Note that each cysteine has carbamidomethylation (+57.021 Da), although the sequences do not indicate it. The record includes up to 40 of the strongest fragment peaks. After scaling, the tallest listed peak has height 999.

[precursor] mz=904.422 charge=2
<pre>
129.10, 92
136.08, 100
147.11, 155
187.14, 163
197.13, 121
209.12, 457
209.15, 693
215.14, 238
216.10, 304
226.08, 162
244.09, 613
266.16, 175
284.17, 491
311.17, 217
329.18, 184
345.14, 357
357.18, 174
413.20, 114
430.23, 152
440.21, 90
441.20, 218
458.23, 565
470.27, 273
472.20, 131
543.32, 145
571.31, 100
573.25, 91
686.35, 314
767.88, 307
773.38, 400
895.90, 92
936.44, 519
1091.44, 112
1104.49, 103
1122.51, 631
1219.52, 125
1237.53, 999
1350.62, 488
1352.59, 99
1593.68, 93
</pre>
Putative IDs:
1. ITNELN[+0.9840]GEYSSESVHK | 99%
Bonds covered: 10 of 15
Assigned peaks:
129.10 → y1-H2O
136.08 → Y immonium
147.11 → y1
187.14 → a2
197.13 → b2-H2O
215.14 → b2
216.10 → internal TN
226.08 → internal NE-H2O
244.09 → internal NE
266.16 → y2-H2O
284.17 → y2
311.17 → b3-H2O
329.18 → b3
345.14 → internal TNE
357.18 → internal NEL
430.23 → a4
440.21 → b4-H2O
441.20 → b4-NH3
458.23 → b4
470.27 → y4
472.20 → internal NELN[+0.9840]
543.32 → a5
571.31 → b5
773.38 → y7
936.44 → y8
1104.49 → b10-H2O
1122.51 → b10
1219.52 → y11-H2O
1237.53 → y11
1350.62 → y12

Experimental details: Species sampled: Plasmodium berghei anka. Conditions of this sample: strain: ANKA; extract: immunoprecipitation (on-bead digest). The mass spectrometer used for acquisition was Q Exactive HF.